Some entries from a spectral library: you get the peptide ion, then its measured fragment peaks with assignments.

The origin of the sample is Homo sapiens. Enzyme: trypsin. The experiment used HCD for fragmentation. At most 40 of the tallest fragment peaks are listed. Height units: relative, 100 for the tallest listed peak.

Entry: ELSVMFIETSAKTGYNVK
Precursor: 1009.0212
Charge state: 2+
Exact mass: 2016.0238
# m/z (Th)	Int.	ion
120.081	15.56	Imm-F
129.103	32.66	y1-H2O+
136.076	21.06	Imm-Y
147.113	22.66	y1+
213.087	25.76
225.124	29.35	b2-H2O+
243.135	26.92	b2+
246.181	24.43	y2+
294.146	39.35
312.157	49.96	b3-H2O+
330.166	15.52	b3+
360.226	30.42	y3+
376.152	22.26
393.216	22.78
411.226	56.39	b4-H2O+
429.181	18.25
429.237	26.05	b4+
447.204	35.27
465.196	32.81
523.292	16.07	y4+
542.264	43.65	b5-H2O+
560.284	36.27	b5+
576.249	27.60
580.308	43.27	y5+
681.359	84.26	y6+
689.333	51.71	b6-H2O+
707.338	27.07	b6+
802.414	19.11	b7-H2O+
809.451	53.27	y7+
880.492	45.74	y8+
967.523	55.59	y9+
1000.018	27.47	precursor-H2O++
1000.513	42.70	precursor-NH3++
1032.501	17.02	b9-H2O+
1068.569	66.77	y10+
1197.612	100.00	y11+
1310.703	59.05	y12+
1457.771	41.52	y13+
1458.779	44.56	y13+ isotope
1588.811	28.27	y14+
Match probability: 0.99